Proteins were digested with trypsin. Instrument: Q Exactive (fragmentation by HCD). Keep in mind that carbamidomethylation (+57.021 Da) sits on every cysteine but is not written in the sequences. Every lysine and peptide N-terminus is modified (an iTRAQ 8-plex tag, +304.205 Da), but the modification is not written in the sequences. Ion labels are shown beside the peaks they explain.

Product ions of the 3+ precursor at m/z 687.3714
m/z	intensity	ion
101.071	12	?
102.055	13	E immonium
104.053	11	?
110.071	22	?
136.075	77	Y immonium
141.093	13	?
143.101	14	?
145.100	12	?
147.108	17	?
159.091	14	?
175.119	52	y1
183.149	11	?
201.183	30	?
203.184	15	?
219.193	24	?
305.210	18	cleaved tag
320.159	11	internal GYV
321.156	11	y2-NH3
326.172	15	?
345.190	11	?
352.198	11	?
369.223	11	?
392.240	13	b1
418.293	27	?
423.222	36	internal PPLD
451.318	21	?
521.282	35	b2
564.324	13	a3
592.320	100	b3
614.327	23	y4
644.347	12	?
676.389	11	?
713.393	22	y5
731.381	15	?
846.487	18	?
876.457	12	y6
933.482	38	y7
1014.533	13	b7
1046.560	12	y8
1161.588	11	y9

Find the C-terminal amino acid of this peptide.
R = arginine.

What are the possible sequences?
SEAPPLDLGYVYLYR [99%]

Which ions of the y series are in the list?
y1, y4, y5, y6, y7, y8 and y9.